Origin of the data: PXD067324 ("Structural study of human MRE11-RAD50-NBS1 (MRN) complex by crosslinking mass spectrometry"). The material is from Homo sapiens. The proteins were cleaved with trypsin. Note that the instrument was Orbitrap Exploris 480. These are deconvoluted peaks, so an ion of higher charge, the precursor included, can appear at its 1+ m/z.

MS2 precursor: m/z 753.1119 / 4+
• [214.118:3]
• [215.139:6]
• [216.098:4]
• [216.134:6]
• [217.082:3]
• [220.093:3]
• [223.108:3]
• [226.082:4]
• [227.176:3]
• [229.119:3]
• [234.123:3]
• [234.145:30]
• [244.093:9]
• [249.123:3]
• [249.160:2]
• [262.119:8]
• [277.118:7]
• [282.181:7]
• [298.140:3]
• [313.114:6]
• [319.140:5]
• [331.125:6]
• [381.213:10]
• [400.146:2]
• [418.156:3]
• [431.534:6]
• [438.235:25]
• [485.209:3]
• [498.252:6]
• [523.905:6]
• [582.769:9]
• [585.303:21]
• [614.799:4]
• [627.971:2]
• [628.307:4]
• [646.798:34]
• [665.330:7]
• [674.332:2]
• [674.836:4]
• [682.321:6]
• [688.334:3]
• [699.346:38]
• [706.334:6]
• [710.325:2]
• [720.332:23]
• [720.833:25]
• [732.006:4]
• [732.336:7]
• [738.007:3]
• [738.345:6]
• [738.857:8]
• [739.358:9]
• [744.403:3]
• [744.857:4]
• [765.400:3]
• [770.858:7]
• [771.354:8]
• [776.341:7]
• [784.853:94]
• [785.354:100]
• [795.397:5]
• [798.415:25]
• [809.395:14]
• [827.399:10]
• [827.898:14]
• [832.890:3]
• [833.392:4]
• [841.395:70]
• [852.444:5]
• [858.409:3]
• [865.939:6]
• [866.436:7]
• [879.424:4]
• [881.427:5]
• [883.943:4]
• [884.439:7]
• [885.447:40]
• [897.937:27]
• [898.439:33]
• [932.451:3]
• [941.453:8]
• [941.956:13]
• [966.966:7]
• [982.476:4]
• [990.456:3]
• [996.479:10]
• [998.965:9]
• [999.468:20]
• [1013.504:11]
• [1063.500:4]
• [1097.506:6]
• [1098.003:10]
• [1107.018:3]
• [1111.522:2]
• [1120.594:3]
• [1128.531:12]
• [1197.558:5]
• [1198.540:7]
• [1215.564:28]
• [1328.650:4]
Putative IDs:
1. K(cam)YC(cam)MGDRPVQFEILSDQSVNFGFSK (40%)
2. KYC(cam)M(cam)GDRPVQFEILSDQSVNFGFSK (20%)
Observed mass: 3008.418 Da
Identified fragments, assuming the first:
mz,ion
785.354,b_12^2+ M+1
784.853,b_12^2+
841.395,b_13^2+
885.447,y_8
699.346,y_6
646.798,b_10^2+
898.439,b_14^2+ M+1
234.145,y_2
1215.564,y_11
897.937,b_14^2+
720.833,b_11^2+ M+1
438.235,y_4
798.415,y_7
720.332,b_11^2+
585.303,y_5
999.468,b_16^2+ M+1
941.956,b_15^2+ M+1
1128.531,y_10
1013.504,y_9
996.479,y_9-NH3
1098.003,b_18-NH3^2+
381.213,y_3
244.093,internal DQ
582.769,b_9^2+
998.965,b_16^2+
262.119,internal NF
941.453,b_15^2+
1198.540,y_11-NH3
776.341,b_12-NH3^2+
277.118,internal FE
682.321,y_6-NH3
313.114,internal SDQ-H2O
331.125,internal SDQ
498.252,y_9-H2O^2+
431.534,b_10^3+
216.134,y_2-H2O
738.345,b_18^3+ M+1
1097.506,b_18-H2O^2+
1197.558,y_11-H2O
319.140,internal NFG
1328.650,y_12
216.098,internal QS
628.307,b_15^3+ M+1
738.007,b_18^3+
227.176,internal IL
234.123,internal NF-CO
932.451,b_15-H2O^2+
418.156,internal SDQS
990.456,b_16-NH3^2+
249.123,internal FE-CO
214.118,internal VN
627.971,b_15^3+